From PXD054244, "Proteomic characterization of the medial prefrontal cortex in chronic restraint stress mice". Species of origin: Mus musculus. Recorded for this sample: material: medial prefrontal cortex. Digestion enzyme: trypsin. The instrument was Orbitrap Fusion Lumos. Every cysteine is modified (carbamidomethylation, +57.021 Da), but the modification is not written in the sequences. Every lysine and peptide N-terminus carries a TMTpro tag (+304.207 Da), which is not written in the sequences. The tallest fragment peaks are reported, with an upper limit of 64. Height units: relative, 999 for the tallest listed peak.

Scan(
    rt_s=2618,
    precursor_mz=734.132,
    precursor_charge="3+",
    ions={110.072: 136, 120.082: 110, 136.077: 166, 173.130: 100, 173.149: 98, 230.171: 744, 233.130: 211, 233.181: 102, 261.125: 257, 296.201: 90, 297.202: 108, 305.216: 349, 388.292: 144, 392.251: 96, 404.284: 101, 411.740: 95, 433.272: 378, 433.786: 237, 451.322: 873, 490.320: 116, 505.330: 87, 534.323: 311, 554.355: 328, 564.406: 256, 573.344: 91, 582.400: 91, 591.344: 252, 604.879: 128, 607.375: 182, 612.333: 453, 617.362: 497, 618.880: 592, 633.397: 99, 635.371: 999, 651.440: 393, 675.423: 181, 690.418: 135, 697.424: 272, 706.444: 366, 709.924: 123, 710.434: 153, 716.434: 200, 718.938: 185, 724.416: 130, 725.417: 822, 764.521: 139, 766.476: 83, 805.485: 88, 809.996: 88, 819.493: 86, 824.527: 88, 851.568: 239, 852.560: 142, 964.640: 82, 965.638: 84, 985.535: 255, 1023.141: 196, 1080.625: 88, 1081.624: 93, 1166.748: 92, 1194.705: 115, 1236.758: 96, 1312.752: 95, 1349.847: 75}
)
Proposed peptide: KELQELSLSIK
How sure: 99%
PTMs: only the fixed ones
Formula: C81[13C]21H177N17[15N]6O28
Calculated mass: 2199.3660 Da
Intensity explained: 33%
Bonds covered: 9 of 10
Neutral mass: 2199.374 Da
Ion assignments: 451.322 -> y1 | 564.406 -> y2 | 651.440 -> y3 | 764.521 -> y4 | 851.568 -> y5 | 964.640 -> y6 | 433.786 -> b2^2 | 490.320 -> b3^2 | 554.355 -> b4^2 | 1236.758 -> b5 | 618.880 -> b5^2 | 1349.847 -> b6 | 675.423 -> b6^2 | 718.938 -> b7^2 | 709.924 -> b7-18^2 | 710.434 -> b7-17^2 | 766.476 -> b8-18^2 | 809.996 -> b9-18^2 | 305.216 -> intact tag | 965.638 -> y6 13C